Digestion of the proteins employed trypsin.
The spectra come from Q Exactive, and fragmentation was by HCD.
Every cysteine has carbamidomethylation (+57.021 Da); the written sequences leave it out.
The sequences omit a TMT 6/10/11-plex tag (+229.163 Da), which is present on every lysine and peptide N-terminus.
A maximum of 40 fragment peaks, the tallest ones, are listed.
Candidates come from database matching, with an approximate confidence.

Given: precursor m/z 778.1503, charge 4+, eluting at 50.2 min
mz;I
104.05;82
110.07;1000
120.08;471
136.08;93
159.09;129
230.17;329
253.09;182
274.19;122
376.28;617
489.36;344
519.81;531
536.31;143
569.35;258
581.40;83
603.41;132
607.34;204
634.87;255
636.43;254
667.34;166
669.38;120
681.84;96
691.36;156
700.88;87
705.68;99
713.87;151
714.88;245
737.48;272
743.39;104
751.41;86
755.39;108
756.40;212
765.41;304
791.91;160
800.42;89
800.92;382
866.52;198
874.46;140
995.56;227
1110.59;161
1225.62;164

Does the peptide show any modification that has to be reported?
Yes, it has deamidation on N16.

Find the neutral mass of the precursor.
A neutral mass of 3108.572 Da follows from (m/z − 1.00728) × 4.

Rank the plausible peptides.
LVRPEVDVMCTAFHDN[Deamidated]EETFLK (0.99)

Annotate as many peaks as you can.
104.05 [immonium M]; 110.07 [immonium H]; 120.08 [immonium F]; 230.17 [cleaved tag]; 253.09 [int. HD]; 376.28 [y1]; 489.36 [y2]; 519.81 [b7^2]; 569.35 [b8^2]; 581.40 [b3-17]; 634.87 [b9^2]; 636.43 [y3]; 667.34 [b15^3]; 681.84 [y9^2]; 705.68 [b16^3]; 714.88 [b10^2]; 737.48 [y4]; 756.40 [b11-18^2]; 765.41 [b11^2]; 791.91 [b12-18^2]; 800.92 [b12^2]; 866.52 [y5]; 874.46 [b13^2]; 995.56 [y6]; 1110.59 [y7]; 1225.62 [y8]

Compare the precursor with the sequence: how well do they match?
The mass error is +1.8 ppm, as the calculated m/z is 778.1489.

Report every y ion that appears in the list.
y1, y2, y3, y4, y5, y6, y7, y8 and y9.